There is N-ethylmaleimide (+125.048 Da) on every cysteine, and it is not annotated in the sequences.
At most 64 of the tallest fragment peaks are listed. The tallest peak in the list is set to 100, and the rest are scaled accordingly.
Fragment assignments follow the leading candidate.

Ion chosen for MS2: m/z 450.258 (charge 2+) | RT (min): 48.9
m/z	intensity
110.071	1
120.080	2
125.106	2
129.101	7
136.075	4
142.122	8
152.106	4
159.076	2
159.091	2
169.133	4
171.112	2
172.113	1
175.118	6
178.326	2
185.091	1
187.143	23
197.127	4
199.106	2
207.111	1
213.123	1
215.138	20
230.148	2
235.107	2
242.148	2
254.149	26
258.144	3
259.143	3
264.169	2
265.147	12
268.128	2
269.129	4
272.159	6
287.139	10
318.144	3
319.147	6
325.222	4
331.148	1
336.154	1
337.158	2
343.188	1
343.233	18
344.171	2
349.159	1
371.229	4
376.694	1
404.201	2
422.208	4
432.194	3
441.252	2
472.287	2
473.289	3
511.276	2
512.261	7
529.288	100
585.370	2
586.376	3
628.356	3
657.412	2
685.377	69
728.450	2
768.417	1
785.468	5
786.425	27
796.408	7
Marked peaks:
m/z 175.118: y1+ +R
m/z 529.288: y4+ +PAW
m/z 265.147: y4++
m/z 628.356: y5+ +V
m/z 685.377: y6+ +G
m/z 343.188: y6++
m/z 786.425: y7+ +T
m/z 215.138: b2+ +LT
m/z 272.159: b3+ +G
m/z 371.229: b4+ +V
m/z 344.171: y2-NH3+
m/z 511.276: y4-H2O+
m/z 512.261: y4-NH3+
m/z 768.417: y7-H2O+
m/z 197.127: b2-H2O+
m/z 254.149: b3-H2O+
m/z 187.143: a2+
m/z 343.233: a4+
m/z 441.252: precursor-H2O++
m/z 159.076: TG internal
m/z 258.144: TGV internal
m/z 159.091: imm. W
Candidate: LTGVPAWR
P(correct): 0.99
Backbone bonds with an ion: 5 of 7
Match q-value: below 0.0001
Measured neutral mass: 898.501 Da

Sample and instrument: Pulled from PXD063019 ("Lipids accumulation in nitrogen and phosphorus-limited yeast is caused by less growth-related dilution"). The study's record names Yarrowia lipolytica and Rhodotorula toruloides. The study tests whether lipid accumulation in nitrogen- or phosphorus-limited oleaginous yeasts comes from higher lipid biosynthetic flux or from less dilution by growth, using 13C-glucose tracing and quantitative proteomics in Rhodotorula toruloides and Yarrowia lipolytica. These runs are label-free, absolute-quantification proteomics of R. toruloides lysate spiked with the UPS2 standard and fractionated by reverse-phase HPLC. The enzyme used for digestion was trypsin. The experiment used HCD for fragmentation.